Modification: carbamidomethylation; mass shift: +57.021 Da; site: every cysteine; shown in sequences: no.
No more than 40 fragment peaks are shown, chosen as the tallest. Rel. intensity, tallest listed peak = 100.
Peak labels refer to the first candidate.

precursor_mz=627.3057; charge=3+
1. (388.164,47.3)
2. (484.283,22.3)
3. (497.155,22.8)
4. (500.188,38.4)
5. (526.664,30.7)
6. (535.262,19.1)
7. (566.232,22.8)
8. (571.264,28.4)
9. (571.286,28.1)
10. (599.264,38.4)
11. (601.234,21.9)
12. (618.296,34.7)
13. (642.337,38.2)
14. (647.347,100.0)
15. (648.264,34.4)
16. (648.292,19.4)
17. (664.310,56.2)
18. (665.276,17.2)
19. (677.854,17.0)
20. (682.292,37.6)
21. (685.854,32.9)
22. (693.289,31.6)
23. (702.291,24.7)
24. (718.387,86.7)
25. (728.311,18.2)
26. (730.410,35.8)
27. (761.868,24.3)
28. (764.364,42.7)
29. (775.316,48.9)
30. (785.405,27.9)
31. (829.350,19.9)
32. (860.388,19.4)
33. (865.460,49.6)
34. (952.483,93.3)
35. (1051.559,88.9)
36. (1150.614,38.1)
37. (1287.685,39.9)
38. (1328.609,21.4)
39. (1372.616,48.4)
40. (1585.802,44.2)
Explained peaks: y4 at 484.283; y5 at 647.347; y6 at 718.387; y7 at 865.460; y8 at 952.483; y9 at 1051.559; y10 at 1150.614; y11 at 1287.685; b7 at 829.350; y14-64 at 1585.802; internal YSH at 388.164; internal TNM(+15.99)H at 500.188
Proposed sequence: TETNM(+15.99)HVVSFAYSHIK [secure]
PTMs: oxidation on M5 | Error: +1.0 ppm | Matched intensity: 44% | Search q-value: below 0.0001 | Neutral mass: 1878.895 Da | Stretches of unproven order: T1-M5, S13-K16

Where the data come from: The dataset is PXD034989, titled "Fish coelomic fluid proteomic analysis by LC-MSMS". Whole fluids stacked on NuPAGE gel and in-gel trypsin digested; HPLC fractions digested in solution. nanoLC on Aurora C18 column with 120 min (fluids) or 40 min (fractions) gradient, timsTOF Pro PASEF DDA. Protease used: trypsin. The data come from timsTOF Pro.